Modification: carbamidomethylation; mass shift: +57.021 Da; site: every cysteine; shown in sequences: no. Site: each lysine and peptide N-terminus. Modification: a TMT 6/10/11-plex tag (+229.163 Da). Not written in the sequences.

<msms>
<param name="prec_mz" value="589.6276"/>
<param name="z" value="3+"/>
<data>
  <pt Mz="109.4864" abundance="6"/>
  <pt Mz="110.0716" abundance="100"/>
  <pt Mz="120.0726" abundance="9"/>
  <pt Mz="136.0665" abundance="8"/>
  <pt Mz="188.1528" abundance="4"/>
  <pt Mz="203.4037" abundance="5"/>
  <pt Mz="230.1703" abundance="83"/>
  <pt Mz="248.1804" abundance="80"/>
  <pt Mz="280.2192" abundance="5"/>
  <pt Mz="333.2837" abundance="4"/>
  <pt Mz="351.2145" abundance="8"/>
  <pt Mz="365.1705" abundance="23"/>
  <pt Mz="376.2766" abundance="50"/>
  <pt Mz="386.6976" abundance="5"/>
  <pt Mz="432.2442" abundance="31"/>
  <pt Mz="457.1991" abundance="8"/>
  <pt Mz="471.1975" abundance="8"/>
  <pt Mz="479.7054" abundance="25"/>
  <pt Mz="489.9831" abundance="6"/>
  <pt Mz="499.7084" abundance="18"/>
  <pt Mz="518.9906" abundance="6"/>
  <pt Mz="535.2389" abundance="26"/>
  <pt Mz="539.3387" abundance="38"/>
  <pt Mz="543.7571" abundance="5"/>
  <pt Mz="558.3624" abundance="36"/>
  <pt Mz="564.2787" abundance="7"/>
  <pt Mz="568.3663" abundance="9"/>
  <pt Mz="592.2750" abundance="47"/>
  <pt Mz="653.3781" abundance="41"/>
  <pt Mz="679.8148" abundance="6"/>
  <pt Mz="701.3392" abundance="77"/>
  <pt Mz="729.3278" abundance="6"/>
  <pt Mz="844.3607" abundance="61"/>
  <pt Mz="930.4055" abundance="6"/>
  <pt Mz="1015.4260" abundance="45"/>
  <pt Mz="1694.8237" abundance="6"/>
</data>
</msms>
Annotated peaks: 376.28 y1 +K; 539.34 y2 +Y; 653.38 y3 +N; 432.24 b1 +W(+15.99); 592.28 b2 +C; 729.33 b3 +H; 365.17 b3 2+; 844.36 b4 +D; 479.71 b5 2+ +N; 1015.43 b6 +G; 564.28 a2; 701.34 a3; 110.07 imm. H; 230.17 tag ion
Peptide: W(+15.99)CHDNGVNYK
Certainty: fairly confident
Modifications: oxidation on W1
Formula: C72[13C]8H117N19[15N]2O22S
Monoisotopic mass: 1765.8612 Da
Backbone bonds with an ion: 9 of 9
Order not fixed by the main ion series: none

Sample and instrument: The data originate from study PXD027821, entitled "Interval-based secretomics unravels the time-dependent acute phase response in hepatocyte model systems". Sample origin: Homo sapiens. The sample: material: secretome (cell culture supernatant). The proteins had been digested by trypsin. Acquisition instrument: Q Exactive.